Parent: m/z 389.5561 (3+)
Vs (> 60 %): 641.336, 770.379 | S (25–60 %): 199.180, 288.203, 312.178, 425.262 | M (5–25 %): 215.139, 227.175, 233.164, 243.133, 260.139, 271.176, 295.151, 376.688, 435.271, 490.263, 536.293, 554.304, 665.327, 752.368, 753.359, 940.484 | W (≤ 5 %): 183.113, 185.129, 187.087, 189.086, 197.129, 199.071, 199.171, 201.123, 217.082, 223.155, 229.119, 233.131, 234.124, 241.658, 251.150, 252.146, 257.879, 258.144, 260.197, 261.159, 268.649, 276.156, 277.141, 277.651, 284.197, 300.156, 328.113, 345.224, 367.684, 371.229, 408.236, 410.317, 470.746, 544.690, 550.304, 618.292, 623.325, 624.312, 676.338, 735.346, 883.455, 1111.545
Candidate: LLGIESELHR
Match confidence: 99%
Molecular formula: C51H87N15O16
Bonds covered: 7 of 9
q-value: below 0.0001
Taxon: Chlorobaculum tepidum
Neutral mass: 1165.646 Da
Order not fixed by the main ion series: H9-R10
Annotation: {"int ES-CO": 189.086, "int ES-H2O": 199.071, "a2": 199.180, "int IE-CO": 215.139, "int ES": 217.082, "int LH-CO": 223.155, "b2": 227.175, "int IE": 243.133, "int LH": 251.150, "y4-H2O 2+": 268.649, "b3": 284.197, "y2-NH3": 295.151, "int GIE": 300.156, "y2": 312.178, "y6-H2O 2+": 376.688, "y3-NH3": 408.236, "y3": 425.262, "y8 2+": 470.746, "y4-H2O": 536.293, "y4": 554.304, "y5-H2O": 623.325, "y5-NH3": 624.312, "y5": 641.336, "y6-H2O": 752.368, "y6-NH3": 753.359, "y6": 770.379, "y7": 883.455, "y8": 940.484}

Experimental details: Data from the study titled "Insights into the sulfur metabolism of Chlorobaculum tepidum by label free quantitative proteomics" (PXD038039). The origin of the sample is Chlorobaculum tepidum TLS. Recorded for this sample: material: whole cell lysate; time: 40 hours post incubation. Enzymatic digestion was performed using trypsin. MS/MS fragmentation: HCD.